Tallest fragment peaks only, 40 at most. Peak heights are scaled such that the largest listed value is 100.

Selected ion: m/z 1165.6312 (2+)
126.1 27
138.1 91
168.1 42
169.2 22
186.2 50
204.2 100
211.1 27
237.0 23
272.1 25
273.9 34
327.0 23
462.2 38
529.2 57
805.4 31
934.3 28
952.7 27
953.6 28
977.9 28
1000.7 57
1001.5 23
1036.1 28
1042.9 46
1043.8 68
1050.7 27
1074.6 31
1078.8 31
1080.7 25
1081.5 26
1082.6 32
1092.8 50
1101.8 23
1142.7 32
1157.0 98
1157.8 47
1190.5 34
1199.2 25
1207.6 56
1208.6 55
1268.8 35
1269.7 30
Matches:
  GLTTRPGSGLTNIKTEEISEVK | 90%
Modifications: none | Chemical formula: C99H172N28O36 | Calculated monoisotopic mass: 2329.2489 Da | Precursor error: -0.5 ppm | Share of listed intensity explained: 24% | Cleavages seen: 7 of 21 | Measured neutral mass: 2329.248 Da
Identified fragments: 272.1: b(3), 462.2: y(4), 529.2: b(5), 934.3: y(8), 1080.7: y(20)++, 1092.8: b(21)++, 1157.0: prec-H2O++, 1268.8: b(13), 1269.7: b(13) isotope

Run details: The biological material was derived from Homo sapiens. Recorded for this sample: material: cerebrospinal fluid; time: first demyelinating attack. Enzyme used for proteolysis: trypsin. The mass spectrometer was Orbitrap Fusion. Low-resolution MS/MS; allow 0.5 m/z on fragment masses.